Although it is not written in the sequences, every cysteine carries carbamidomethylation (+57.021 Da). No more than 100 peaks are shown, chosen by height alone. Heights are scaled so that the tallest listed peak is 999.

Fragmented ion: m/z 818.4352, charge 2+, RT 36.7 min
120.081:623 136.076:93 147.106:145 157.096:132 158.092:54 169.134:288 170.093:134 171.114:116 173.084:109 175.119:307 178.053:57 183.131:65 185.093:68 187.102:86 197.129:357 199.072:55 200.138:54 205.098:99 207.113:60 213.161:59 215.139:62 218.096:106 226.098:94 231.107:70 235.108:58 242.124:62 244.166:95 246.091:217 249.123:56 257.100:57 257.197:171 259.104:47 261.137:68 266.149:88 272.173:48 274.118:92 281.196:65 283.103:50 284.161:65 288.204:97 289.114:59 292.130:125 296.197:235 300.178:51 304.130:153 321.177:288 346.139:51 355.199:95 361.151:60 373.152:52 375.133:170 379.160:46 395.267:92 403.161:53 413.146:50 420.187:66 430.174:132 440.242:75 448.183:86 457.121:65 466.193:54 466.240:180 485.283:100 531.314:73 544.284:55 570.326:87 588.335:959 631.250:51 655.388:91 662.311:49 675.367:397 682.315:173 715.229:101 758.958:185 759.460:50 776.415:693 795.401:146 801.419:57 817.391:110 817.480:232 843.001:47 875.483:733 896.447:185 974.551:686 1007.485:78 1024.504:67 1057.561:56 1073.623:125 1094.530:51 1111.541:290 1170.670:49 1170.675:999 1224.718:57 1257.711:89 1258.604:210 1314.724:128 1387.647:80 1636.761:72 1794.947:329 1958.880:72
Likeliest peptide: SSFGSPVVVTSPGISSK (99%)
Molecular formula: C72H118N18O25 | Calculated mass: 1634.8516 Da | Explained intensity: 55% | Cleavages seen: 10 of 16 | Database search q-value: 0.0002 | Source protein: Uncharacterized protein (LOC112281374, A0A2K1KQM2) | Residues: 513-529
Peak assignments: y3 at 321.18; y6 at 588.34; y7 at 675.37; y8 at 776.42; y9 at 875.48; y10 at 974.55; y11 at 1073.62; y12 at 1170.68; y13 at 1257.71; y14 at 1314.72; b4 at 379.16; b5 at 466.19; b7 at 662.31; y6-H2O at 570.33; b3-H2O at 304.13; b4-H2O at 361.15; b5-H2O at 448.18; int SP-CO at 157.10; int PV-CO at 169.13; int GI at 171.11; int SP at 185.09; int PV at 197.13; int FG at 205.10; int SF-CO at 207.11; int SF at 235.11; int SPV-H2O at 266.15; int SFG-H2O at 274.12; int SPV at 284.16; int SFG at 292.13; int PVV at 296.20; int SPGI at 355.20; int PVVV at 395.27; Imm-F at 120.08

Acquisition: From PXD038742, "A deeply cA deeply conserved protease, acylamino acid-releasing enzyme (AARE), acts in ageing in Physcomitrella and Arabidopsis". The sample: organism: Physcomitrella patens. Digested with trypsin. Which instrument? Q Exactive.